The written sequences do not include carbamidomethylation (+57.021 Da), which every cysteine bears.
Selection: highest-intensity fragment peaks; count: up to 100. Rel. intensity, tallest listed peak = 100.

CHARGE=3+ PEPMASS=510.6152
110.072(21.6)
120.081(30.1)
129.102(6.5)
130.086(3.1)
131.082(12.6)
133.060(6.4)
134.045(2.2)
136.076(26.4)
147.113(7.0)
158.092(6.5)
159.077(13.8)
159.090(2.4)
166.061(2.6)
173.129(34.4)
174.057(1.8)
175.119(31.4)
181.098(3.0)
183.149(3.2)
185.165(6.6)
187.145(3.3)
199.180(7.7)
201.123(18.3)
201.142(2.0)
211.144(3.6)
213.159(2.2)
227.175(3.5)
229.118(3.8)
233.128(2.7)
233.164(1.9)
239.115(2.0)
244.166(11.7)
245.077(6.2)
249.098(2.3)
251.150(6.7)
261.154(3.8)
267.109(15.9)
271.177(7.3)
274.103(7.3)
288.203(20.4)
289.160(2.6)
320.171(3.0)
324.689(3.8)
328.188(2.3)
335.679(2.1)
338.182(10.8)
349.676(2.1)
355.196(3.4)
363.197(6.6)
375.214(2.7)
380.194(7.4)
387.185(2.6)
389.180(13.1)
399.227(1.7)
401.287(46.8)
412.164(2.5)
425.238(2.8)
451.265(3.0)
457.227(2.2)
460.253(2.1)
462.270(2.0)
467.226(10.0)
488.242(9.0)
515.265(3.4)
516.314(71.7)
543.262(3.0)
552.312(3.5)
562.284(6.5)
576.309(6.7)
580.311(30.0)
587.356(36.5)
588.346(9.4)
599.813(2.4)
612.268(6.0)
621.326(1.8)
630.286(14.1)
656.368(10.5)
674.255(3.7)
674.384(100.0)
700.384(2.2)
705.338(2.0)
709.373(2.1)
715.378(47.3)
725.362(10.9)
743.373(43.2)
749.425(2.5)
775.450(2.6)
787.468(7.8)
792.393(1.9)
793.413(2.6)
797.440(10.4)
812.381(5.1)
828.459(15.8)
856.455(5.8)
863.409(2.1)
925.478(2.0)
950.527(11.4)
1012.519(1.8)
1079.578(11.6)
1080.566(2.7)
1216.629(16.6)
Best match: LSIHEYLSADLLR
Posterior probability: 0.99
Monoisotopic mass: 1528.8249 Da
Intensity explained: 74%
Bonds covered: 11 of 12
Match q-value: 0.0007
Species: Sordaria macrospora
Neutral mass: 1528.824 Da
Residues the ladder does not order: L1-S2
Fragment annotation: 175.119 y1, 288.203 y2, 401.287 y3, 516.314 y4, 587.356 y5, 674.384 y6, 787.468 y7, 950.527 y8, 1079.578 y9, 1216.629 y10, 201.123 b2, 451.265 b4, 580.311 b5, 743.373 b6, 856.455 b7, 158.092 y1-NH3, 271.177 y2-NH3, 656.368 y6-H2O, 599.813 y10-H2O 2+, 725.362 b6-H2O, 925.478 b8-H2O, 173.129 a2, 552.312 a5, 715.378 a6, 828.459 a7, 131.082 internal-SA-CO, 159.077 internal-SA, 199.180 internal-LL-CO, 227.175 internal-LL, 229.118 internal-DL, 239.115 internal-HE-CO, 249.098 internal-HE-H2O, 251.150 internal-IH, 267.109 internal-HE, 274.103 internal-SAD, 320.171 internal-SIH-H2O, 338.182 internal-SIH, 380.194 internal-IHE, 387.185 internal-LSAD, 467.226 internal-SIHE, 110.072 imm. H, 136.076 imm. Y

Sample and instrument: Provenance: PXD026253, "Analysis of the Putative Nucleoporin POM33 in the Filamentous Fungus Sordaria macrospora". Taxonomy: Sordaria macrospora. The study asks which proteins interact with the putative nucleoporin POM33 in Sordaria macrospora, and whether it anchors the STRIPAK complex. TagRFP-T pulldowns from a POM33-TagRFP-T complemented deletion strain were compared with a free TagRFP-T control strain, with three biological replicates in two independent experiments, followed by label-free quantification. The digesting enzyme was trypsin. The mass spectrometer was Q Exactive HF. Multiply charged fragments may be listed at their singly charged m/z, since the data were charge-deconvoluted.